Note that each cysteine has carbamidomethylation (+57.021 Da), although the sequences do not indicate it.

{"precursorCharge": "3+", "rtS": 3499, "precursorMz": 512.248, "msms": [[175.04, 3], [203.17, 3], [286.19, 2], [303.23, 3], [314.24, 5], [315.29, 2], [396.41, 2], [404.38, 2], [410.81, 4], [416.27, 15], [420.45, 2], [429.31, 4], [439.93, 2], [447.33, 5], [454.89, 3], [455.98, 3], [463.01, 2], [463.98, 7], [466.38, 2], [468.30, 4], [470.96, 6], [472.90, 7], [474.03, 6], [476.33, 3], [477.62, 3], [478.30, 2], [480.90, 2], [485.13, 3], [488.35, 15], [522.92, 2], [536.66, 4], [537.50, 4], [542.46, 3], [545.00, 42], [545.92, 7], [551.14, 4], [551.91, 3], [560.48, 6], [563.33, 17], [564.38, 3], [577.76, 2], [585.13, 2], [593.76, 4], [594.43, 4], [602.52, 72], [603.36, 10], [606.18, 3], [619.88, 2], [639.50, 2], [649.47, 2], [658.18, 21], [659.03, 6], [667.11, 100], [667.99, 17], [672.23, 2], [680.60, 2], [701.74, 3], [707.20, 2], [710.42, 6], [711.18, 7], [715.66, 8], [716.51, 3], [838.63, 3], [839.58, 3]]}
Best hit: DSEDIHQFFLQR (99%)
Molecular formula: C68H99N19O22; Monoisotopic mass: 1533.7212 Da; Intensity explained: 58%; Bond coverage: 7 of 11; Protein's organism: Gallus gallus; Observed mass: 1533.722 Da
Interpreted peaks: 667.11 [y10++]; 602.52 [y9++]; 545.00 [y8++]; 658.18 [y10-H2O++ or y10-NH3++]; 563.33 [y4]; 488.35 [y7++]; 416.27 [y3]; 303.23 [y2]; 564.38 [y4 isotope]; 203.17 [b2]

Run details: Sample source (organism): Gallus gallus. Sample details: material: spermatozoa. The digestion used trypsin. Acquisition instrument: LTQ Orbitrap Velos. The fragment scans are low resolution (about ±0.5 m/z).